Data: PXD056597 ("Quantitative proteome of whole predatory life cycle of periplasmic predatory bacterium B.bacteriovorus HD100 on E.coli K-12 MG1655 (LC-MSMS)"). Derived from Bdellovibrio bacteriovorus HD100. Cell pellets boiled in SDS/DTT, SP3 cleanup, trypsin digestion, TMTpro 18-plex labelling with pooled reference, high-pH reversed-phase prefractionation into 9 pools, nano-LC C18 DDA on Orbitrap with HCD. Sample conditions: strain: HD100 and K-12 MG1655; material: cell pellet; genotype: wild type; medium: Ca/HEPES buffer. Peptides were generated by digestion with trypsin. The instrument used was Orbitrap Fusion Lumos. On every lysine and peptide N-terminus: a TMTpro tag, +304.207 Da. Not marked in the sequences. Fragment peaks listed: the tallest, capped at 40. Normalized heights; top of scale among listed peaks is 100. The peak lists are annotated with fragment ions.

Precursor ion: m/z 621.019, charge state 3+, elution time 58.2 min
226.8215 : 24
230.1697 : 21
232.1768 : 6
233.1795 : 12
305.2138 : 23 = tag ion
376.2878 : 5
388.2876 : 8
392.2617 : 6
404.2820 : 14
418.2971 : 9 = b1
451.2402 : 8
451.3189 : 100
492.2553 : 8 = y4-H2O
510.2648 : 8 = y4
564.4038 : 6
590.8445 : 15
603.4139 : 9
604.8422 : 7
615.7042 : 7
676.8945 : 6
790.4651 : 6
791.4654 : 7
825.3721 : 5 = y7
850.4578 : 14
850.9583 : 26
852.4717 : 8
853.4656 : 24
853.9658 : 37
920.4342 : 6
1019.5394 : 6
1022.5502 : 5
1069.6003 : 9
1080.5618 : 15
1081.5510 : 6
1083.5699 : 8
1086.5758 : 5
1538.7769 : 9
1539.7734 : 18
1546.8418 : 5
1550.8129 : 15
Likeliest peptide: IWKGEEATYR [90%]
Calculated monoisotopic mass: 1860.0391 Da | Explained intensity: 10% | Cleavages seen: 3 of 9 | Protein match: histidine kinase (Bd2576, Q6MK37) | Position in protein: 125-134 | Measured neutral mass: 1860.035 Da | Order not shown by the fragments: W2-K3, G4-E6, A7-R10